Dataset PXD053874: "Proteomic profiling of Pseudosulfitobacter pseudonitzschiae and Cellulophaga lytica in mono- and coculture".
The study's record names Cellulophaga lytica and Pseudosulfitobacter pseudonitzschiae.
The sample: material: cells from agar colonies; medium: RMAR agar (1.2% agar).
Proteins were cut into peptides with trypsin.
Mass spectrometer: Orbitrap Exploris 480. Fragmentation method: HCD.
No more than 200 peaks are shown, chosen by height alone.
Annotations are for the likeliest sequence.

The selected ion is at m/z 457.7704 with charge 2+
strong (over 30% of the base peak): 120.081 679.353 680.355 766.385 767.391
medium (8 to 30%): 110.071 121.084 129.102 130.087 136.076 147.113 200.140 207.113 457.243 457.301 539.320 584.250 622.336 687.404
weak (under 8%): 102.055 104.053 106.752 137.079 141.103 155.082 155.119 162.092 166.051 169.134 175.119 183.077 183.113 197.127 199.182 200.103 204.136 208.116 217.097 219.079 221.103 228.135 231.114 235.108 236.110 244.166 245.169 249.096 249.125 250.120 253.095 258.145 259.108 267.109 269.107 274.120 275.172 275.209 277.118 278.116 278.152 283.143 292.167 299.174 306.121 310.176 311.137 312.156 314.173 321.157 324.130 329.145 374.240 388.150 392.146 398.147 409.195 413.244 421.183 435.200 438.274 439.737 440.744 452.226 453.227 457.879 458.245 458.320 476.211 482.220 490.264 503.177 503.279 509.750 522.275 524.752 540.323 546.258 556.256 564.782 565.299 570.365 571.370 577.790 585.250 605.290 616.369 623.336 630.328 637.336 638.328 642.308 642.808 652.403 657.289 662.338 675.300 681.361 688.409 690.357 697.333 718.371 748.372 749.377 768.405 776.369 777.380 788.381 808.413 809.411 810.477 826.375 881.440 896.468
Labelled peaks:
147.113,y1
275.172,y2
374.240,y3
503.279,y4
616.369,y5
687.404,y6
228.135,b2
299.174,b3
129.102,y1-H2O
130.087,y1-NH3
258.145,y2-NH3
200.140,a2
102.055,Imm-E
688.409,y6 13C
Proposed sequence: NIALEVQK
Conf.: high, 90%
Also possible: none
Elemental formula: C40H71N11O13
Monoisotopic mass: 913.5233 Da
Bonds covered: 6 of 7
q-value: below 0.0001
Neutral mass: 913.526 Da